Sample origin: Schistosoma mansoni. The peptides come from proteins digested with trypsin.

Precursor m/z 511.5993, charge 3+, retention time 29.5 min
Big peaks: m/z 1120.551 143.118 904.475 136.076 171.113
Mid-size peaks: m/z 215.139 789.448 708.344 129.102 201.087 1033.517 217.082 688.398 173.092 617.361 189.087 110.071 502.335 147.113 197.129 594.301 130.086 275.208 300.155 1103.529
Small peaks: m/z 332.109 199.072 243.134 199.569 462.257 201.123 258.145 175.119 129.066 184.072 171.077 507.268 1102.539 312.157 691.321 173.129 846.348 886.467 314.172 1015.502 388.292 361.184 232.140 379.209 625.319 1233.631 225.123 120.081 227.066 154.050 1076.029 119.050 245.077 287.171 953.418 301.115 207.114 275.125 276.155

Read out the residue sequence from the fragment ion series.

Precursor at m/z 511.5993 and 3+, hence neutral mass 1531.776 Da.

From a start of water plus a proton (19.018), the y ions read from the C-terminal end:
y1 147.113: +128.095 = K
y2 275.208: +128.095 = K
y3 388.292: +113.084 = L/I
y4 502.335: +114.043 = N
y5 617.361: +115.026 = D
y6 688.398: +71.037 = A
y7 789.448: +101.050 = T
y8 904.475: +115.027 = D
y9 1033.517: +129.042 = E
y10 1120.551: +87.034 = S
y11 1233.631: +113.080 = L/I
Gap between the last y ion and the whole peptide (MH+): 299.15 = maybe L/I + W; order not shown

Take a proton (1.007) as the start and read the b series from the N-terminus:
b2 171.113: +170.106 = maybe A + V, or G + L/I; order not shown
b3 300.155: +129.042 = E

What the steps support is [170.106]ELSEDTADNLKK; they leave the rest open. Read L as L or I.

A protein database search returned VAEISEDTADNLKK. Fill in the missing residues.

- VA: calculated 170.106, observed 170.106
The peptide's calculated mass is 1531.773 Da.

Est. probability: 99%
Peak annotations: 129.102 y1-H2O, 130.086 y1-NH3, 143.118 a2, 147.113 y1, 171.113 b2, 173.092 internal-TA, 173.129 internal-IS-CO, 189.087 internal-SE-CO, 199.072 internal-SE-H2O, 201.087 internal-AE, 201.123 internal-IS, 215.139 internal-EI-CO, 217.082 internal-SE, 225.123 internal-EI-H2O, 227.066 internal-ED-H2O, 243.134 internal-EI, 245.077 internal-ED, 275.208 y2, 300.155 b3, 301.115 internal-ADN, 314.172 internal-AEI, 332.109 internal-SED, 388.292 y3, 502.335 y4, 617.361 y5, 688.398 y6, 789.448 y7, 886.467 y8-H2O, 904.475 y8, 1015.502 y9-H2O, 1033.517 y9, 1102.539 y10-H2O, 1103.529 y10-NH3, 1120.551 y10, 1233.631 y11